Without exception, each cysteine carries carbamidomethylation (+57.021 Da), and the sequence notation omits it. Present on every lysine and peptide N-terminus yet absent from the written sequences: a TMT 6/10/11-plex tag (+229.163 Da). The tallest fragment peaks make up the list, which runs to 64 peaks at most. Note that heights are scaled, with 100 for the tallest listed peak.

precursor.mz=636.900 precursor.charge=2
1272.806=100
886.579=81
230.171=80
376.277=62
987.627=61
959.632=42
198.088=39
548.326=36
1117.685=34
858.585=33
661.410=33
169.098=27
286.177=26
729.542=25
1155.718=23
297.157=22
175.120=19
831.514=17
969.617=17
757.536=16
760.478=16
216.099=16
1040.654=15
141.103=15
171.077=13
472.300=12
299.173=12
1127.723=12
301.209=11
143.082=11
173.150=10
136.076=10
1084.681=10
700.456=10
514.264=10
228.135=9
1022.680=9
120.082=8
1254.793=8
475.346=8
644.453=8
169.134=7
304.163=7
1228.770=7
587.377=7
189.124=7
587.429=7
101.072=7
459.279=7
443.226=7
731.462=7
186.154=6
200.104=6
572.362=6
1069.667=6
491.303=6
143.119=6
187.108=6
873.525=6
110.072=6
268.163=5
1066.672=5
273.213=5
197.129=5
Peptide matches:
#1 KGLETPAV, probability 0.99
Chemical formula: C52[13C]8H103N11[15N]2O16; Theoretical neutral mass: 1271.7855 Da; Source protein: Probable extra-cytoplasmic solute receptor (H16_B0053, Q0K565); Residues: 297-304; Organism: Cupriavidus necator; Precursor neutral mass: 1271.785 Da; Termini: one end was not made by the enzyme; Residues the ladder does not order: none
Annotated peaks:
189.124: y2 +AV
286.177: y3 +P
587.429: b1 +K
644.453: b2 +G
757.536: b3 +L
886.579: b4 +E
987.627: b5 +T
1084.681: b6 +P
1155.718: b7 +A
969.617: b5-H2O
1066.672: b6-H2O
729.542: a3
858.585: a4
959.632: a5
1127.723: a7
1272.806: precursor
230.171: cleaved tag

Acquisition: Species sampled: Cupriavidus necator H16. The digest was prepared with trypsin. Acquisition was done on Q Exactive. The software merged each recognised isotope cluster into one peak at charge 1.